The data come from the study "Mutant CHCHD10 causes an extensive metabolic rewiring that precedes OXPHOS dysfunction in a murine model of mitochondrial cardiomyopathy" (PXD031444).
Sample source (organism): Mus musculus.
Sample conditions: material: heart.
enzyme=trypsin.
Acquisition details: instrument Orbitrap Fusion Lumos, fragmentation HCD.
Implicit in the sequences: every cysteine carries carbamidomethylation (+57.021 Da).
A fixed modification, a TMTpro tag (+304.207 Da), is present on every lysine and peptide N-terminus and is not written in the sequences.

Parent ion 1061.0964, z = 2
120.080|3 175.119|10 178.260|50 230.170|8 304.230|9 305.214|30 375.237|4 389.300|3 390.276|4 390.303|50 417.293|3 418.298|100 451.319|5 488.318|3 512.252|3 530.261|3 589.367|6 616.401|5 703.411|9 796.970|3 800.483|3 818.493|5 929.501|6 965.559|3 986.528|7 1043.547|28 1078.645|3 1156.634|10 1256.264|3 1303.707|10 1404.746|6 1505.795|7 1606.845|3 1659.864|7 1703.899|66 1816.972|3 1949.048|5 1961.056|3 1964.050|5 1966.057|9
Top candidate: LPTTTFIGGPENTLSLR, very high
Bond coverage: 14 of 16 | Protein: 2-oxoglutarate dehydrogenase-like, mitochondrial (Ogdhl, E9Q7L0) | Protein's organism: Mus musculus | Neutral mass: 2120.178 Da | Order taken from the database: P10-E11, S15-L16
Interpreted peaks:
| m/z | ion |
|---|---|
| 418.298 | b1 |
| 1703.899 | y16 |
| 390.303 | a1 |
| 305.214 | cleaved tag |
| 1043.547 | y10 |
| 1156.634 | y11 |
| 1303.707 | y12 |
| 175.119 | y1 |
| 703.411 | y6 |
| 1505.795 | y14 |
| 986.528 | y9 |
| 589.367 | y5 |
| 1404.746 | y13 |
| 929.501 | y8 |
| 616.401 | b3 |
| 818.493 | b5 |
| 375.237 | y3 |
| 965.559 | b6 |
| 800.483 | b5-H2O |
| 1816.972 | b15-NH3 |
| 1606.845 | y15 |
| 1078.645 | b7 |
| 488.318 | y4 |
| 120.080 | immonium F |